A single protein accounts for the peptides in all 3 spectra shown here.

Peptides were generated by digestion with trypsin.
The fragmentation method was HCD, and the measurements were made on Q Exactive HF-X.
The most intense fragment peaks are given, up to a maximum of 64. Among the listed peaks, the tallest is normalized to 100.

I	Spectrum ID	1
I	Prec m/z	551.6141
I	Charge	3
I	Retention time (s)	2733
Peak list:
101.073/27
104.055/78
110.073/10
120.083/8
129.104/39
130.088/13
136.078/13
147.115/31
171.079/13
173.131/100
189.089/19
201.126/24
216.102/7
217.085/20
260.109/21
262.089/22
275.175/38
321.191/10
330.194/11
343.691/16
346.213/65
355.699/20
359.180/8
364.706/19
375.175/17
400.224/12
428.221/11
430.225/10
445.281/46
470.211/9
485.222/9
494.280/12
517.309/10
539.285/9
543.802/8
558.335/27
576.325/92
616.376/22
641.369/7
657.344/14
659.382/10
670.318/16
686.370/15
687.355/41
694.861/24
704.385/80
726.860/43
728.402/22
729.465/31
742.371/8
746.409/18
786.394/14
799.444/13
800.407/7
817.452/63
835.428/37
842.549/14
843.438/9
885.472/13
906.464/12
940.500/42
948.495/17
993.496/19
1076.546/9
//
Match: SLLM(ox)DHPSVYGYVR (0.99)
Peak labels: 173.131 (a2), 104.055 (imm. M), 726.860 (y12++), 940.500 (y8), 694.861 (y12-CH4SO++), 201.126 (b2), 670.318 (y11++), 657.344 (y5), 136.078 (imm. Y), 494.280 (y4), 110.073 (imm. H), 539.285 (y9++)
Probable second peptide in the scan: KTSQITSAMQMVAGAK (3+, m/z 551.30): 147.115 (y1), 275.175 (y3), 346.213 (y4), 445.281 (y5), 558.335 (b5), 576.325 (y6), 659.382 (b6), 704.385 (y7), 746.409 (b7), 817.452 (b8), 835.428 (y8), 906.464 (y9), 948.495 (b9), 993.496 (y10)

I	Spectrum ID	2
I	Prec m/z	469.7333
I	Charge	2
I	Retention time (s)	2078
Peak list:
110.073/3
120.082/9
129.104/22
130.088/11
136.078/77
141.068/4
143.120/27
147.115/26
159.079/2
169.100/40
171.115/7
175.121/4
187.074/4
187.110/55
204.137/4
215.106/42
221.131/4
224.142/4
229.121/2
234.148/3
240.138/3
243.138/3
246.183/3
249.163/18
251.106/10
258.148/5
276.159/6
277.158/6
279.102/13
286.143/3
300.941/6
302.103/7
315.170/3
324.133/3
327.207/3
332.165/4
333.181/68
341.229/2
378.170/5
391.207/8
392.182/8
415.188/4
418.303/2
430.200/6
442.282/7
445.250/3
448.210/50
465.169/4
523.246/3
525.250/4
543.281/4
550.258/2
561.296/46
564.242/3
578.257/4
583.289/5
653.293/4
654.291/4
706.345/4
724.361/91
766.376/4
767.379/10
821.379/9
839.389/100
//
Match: VDYLDGEK (0.99)
Peak labels: 839.389 (y7), 724.361 (y6), 136.078 (imm. Y), 333.181 (y3), 187.110 (a2), 448.210 (y4), 561.296 (y5), 215.106 (b2), 147.115 (y1), 129.104 (y1-H2O), 249.163 (internal YL-CO), 279.102 (internal DY), 130.088 (y1-NH3), 251.106 (internal DY-CO), 821.379 (y7-H2O), 302.103 (internal DGE), 276.159 (y2), 430.200 (y4-H2O), 277.158 (internal YL), 258.148 (y2-H2O), 378.170 (b3), 543.281 (y5-H2O), 706.345 (y6-H2O), 187.074 (internal GE), 415.188 (internal LDGE), 315.170 (y3-H2O), 286.143 (internal LDG), 229.121 (internal LD), 159.079 (internal GE-CO)

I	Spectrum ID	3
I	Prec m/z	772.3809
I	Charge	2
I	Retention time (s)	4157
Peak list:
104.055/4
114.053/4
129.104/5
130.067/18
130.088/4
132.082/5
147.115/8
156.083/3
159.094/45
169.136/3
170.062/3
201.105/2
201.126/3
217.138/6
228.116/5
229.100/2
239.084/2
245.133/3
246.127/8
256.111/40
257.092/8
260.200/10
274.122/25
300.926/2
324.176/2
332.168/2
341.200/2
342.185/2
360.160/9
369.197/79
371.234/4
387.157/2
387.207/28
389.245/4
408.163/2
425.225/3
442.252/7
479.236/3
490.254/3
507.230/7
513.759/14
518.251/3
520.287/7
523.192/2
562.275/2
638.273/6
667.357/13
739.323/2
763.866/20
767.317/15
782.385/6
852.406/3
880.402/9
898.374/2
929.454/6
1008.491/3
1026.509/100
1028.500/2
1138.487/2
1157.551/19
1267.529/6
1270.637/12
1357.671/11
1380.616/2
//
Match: WSLMPFDFMELK (0.99)
Peak labels: 1026.509 (y8), 369.197 (b3-H2O), 159.094 (imm. W), 256.111 (b2-H2O), 387.207 (b3), 274.122 (b2), 763.866 (precursor-NH3++), 1157.551 (y9), 767.317 (internal PFDFME), 513.759 (y8++), 667.357 (y5), 1270.637 (y10), 1357.671 (y11), 260.200 (y2), 360.160 (internal PFD), 246.127 (a2), 147.115 (y1), 520.287 (y4), 507.230 (internal PFDF), 929.454 (y7), 782.385 (y6), 217.138 (internal LM-CO), 638.273 (internal PFDFM), 129.104 (y1-H2O), 389.245 (y3), 104.055 (imm. M), 130.088 (y1-NH3), 371.234 (y3-H2O), 201.126 (internal SL), 490.254 (a4), 245.133 (internal LM), 518.251 (b4), 1008.491 (y8-H2O), 408.163 (internal FME), 332.168 (internal SLM), 523.192 (internal DFME)

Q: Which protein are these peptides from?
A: Alpha,alpha-phosphotrehalase (treC, A0A7Z8D0K5, Carnobacterium divergens).

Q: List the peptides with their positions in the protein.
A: VDYLDGEK (280-287), WSLMPFDFMELK (288-299), SLLMDHPSVYGYVR (477-490).

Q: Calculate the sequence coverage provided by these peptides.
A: Covered: 34 of 551 residues = 6%.